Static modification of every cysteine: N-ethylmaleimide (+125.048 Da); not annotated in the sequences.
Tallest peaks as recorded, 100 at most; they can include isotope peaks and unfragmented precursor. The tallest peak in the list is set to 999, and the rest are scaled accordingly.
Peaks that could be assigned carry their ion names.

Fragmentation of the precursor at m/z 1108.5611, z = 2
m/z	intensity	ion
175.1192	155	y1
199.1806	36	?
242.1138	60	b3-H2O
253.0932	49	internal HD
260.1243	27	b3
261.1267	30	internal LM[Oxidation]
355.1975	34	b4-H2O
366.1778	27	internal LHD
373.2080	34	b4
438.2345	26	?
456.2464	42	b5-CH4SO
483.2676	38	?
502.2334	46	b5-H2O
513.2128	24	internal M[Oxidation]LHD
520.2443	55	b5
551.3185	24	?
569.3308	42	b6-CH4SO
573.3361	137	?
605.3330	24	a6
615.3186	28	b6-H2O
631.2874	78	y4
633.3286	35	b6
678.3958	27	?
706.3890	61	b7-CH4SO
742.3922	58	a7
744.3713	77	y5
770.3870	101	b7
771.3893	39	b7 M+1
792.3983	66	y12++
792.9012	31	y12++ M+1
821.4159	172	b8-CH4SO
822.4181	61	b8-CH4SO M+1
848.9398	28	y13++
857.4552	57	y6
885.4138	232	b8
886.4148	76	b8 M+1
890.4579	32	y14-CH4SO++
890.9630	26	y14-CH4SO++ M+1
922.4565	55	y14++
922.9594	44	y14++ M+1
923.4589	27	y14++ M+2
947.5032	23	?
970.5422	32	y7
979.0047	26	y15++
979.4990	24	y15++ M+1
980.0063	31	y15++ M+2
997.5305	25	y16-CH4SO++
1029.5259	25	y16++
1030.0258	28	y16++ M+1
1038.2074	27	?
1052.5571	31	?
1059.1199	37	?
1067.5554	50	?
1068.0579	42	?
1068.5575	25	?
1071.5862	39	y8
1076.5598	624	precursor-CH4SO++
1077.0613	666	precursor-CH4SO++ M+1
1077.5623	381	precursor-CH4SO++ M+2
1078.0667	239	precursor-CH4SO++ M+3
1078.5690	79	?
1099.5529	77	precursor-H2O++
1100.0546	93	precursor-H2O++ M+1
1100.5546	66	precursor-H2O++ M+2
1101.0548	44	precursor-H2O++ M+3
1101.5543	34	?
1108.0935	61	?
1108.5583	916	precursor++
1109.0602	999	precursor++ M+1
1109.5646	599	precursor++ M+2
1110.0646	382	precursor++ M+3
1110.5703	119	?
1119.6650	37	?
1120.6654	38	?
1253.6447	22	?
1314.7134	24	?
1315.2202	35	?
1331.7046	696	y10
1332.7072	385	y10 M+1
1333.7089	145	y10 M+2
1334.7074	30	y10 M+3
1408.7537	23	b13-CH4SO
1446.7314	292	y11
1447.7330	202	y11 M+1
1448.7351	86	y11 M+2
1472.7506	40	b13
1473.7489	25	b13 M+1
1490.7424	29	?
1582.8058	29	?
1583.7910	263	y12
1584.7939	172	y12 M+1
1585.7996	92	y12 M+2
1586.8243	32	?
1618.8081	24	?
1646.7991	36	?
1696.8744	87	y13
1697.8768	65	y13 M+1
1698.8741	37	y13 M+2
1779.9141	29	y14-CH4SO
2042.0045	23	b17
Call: ASTLM[Oxidation]LHDPYTLIICLDR
Probability: 99%
Other candidates: n/a
Modified residues: oxidation on M5
Precursor mass error: +2.7 ppm
Intensity explained: 90%
Bonds covered: 13 of 17
From protein: Glucosidase II subunit alpha (GCS2alpha, Q7KMM4)
Organism: Drosophila melanogaster

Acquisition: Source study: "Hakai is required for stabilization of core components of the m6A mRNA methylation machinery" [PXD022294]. Source species: Drosophila melanogaster. Sample details: strain: S2R+; material: cells; genotype: control knockdown (lacZ dsRNA). Cleaved with trypsin. Instrument used: Q Exactive Plus. Fragmentation used: HCD.